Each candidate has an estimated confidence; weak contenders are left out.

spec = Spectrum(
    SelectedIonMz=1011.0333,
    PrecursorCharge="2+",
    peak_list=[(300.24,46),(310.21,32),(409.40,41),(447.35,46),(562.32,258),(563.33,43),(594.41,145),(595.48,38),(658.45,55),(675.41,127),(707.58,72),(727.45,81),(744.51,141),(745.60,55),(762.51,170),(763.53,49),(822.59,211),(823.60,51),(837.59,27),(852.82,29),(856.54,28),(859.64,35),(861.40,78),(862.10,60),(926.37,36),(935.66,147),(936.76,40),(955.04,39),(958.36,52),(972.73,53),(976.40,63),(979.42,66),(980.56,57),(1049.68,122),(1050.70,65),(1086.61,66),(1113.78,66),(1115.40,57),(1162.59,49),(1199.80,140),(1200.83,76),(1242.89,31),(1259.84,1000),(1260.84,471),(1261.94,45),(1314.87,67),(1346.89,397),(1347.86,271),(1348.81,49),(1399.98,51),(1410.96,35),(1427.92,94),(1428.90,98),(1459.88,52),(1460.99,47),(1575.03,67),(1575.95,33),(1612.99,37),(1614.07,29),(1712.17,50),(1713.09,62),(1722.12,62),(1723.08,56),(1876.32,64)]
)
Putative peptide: (+57.02)-LEFDLSPLNLDIGQVYK (prob. 0.50) / LE(+57.02)FDLSPLNLDIGQVYK (prob. 0.35)
From protein: L-aminoadipate-semialdehyde dehydrogenase-phosphopantetheinyl transferase (AASDHPPT, Q9NRN7) | Position in protein: 198-214 | Species: Homo sapiens
Annotated peaks (top candidate): 310.21 y2 +YK, 409.40 y3 +V, 594.41 y5 +GQ, 707.58 y6 +I, 822.59 y7 +D, 935.66 y8 +L, 1049.68 y9 +N, 1259.84 y11 +PL, 1346.89 y12 +S, 1459.88 y13 +L, 1575.03 y14 +D, 1722.12 y15 +F, 300.24 b2 +(+57.02)-LE, 447.35 b3 +F, 562.32 b4 +D, 675.41 b5 +L, 762.51 b6 +S, 859.64 b7 +P, 972.73 b8 +L, 1086.61 b9 +N, 1199.80 b10 +L, 1314.87 b11 +D, 1427.92 b12 +I, 1612.99 b14 +GQ, 1712.17 b15 +V, 1242.89 y11-NH3, 658.45 b5-NH3, 744.51 b6-H2O, 1410.96 b12-NH3, 1399.98 a12, 563.33 b4 iso1, 595.48 y5 iso1, 745.60 b6-H2O iso1, 763.53 b6 iso1, 823.60 y7 iso1, 936.76 y8 iso1, 1050.70 y9 iso1, 1200.83 b10 iso1, 1260.84 y11 iso1, 1347.86 y12 iso1, 1428.90 b12 iso1, 1460.99 y13 iso1, 1575.95 y14 iso1, 1614.07 b14 iso1, 1713.09 b15 iso1, 1723.08 y15 iso1

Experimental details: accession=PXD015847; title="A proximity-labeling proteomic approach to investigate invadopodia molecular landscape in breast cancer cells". The sample derives from Homo sapiens. The sample: strain: MDA-MB-231; material: cells; extract: avidin pulldown of biotinylated proteins. The proteins had been digested by trypsin. These spectra were measured on LTQ Orbitrap Velos. Expect fragment mass errors of up to 0.5 m/z.